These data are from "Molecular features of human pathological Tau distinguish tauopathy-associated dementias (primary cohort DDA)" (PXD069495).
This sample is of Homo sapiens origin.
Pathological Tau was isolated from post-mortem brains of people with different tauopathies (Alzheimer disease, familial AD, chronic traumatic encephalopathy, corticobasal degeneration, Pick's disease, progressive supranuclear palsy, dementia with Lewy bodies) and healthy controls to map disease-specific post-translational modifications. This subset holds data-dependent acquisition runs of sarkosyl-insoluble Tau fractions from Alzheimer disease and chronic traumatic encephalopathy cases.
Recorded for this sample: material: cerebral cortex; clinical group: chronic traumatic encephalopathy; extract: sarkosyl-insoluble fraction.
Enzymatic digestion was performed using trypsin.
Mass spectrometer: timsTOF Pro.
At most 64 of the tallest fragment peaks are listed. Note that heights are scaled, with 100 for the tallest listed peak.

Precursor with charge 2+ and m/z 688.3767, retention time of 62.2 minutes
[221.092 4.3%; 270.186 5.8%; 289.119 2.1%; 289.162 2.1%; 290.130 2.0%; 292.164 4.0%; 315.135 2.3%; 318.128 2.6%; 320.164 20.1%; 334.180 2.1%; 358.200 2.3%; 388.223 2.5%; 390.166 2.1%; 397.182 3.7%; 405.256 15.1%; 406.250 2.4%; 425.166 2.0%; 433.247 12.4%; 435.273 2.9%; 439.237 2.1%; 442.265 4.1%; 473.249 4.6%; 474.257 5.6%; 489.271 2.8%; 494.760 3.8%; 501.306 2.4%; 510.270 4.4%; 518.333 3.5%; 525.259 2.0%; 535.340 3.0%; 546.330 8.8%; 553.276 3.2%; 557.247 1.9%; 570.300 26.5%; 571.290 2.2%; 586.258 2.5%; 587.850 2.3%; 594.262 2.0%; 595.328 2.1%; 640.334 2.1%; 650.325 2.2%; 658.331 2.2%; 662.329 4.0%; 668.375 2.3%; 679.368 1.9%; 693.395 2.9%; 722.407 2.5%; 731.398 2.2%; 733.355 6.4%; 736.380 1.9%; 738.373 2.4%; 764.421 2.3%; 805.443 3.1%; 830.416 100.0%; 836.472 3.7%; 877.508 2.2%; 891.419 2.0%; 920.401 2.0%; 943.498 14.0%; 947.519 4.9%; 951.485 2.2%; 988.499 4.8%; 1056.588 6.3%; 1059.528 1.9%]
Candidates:
1) YGVIIPYPPSNR (0.99)
Calculated mass: 1374.7296 Da
Matched intensity: 60%
Bonds covered: 8 of 11
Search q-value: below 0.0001
Source protein: Cytoplasmic FMR1-interacting protein 2 (CYFIP2, Q96F07)
Species: Homo sapiens
Precursor neutral mass: 1374.739 Da
Peptide ends: one end was not made by the enzyme
Fragment matches: 221.092 b2; 289.162 y2; 292.164 a3; 320.164 b3; 433.247 b4; 473.249 y4; 518.333 a5; 546.330 b5; 553.276 y5-NH3; 570.300 y5; 679.368 parent-H2O^2; 733.355 y6; 830.416 y7; 943.498 y8; 1056.588 y9